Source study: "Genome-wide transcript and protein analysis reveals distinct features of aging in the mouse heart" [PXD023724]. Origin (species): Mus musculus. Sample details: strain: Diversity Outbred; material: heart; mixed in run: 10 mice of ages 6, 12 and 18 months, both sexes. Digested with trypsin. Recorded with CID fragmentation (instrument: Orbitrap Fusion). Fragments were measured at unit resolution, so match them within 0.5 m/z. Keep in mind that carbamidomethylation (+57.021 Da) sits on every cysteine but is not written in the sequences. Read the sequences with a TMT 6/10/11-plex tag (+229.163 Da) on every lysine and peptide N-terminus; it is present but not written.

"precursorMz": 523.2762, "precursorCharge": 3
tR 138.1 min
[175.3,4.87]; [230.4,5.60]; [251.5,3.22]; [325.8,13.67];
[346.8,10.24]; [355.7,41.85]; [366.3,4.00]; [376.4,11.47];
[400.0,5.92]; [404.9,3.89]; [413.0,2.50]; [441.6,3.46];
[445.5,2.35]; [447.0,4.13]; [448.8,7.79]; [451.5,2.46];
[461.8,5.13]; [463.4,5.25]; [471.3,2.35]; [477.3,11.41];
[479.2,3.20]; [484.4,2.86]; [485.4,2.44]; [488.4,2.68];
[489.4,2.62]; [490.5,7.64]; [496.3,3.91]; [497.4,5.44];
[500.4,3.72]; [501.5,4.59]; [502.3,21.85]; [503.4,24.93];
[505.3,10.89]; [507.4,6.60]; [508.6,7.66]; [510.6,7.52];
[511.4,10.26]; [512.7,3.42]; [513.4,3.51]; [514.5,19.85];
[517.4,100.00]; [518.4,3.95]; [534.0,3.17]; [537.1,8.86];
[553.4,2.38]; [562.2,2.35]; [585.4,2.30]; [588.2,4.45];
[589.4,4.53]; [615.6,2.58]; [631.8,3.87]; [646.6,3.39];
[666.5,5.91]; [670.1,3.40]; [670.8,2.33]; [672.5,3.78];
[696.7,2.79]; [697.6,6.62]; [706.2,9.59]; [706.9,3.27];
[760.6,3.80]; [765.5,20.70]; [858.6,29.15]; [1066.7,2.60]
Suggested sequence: FLVGPDGIPVMR + a calcium ion in place of two protons (+37.947 Da) (site open)
Confidence: 90%
Other possibilities: none close
Measured neutral mass: 1566.807 Da
Peaks accounted for: 502.3 y4, 672.5 y6, 461.8 y8++, 589.4 b3, 646.6 b4, 477.3 b7++, 1066.7 b8, 517.4 precursor-H2O+++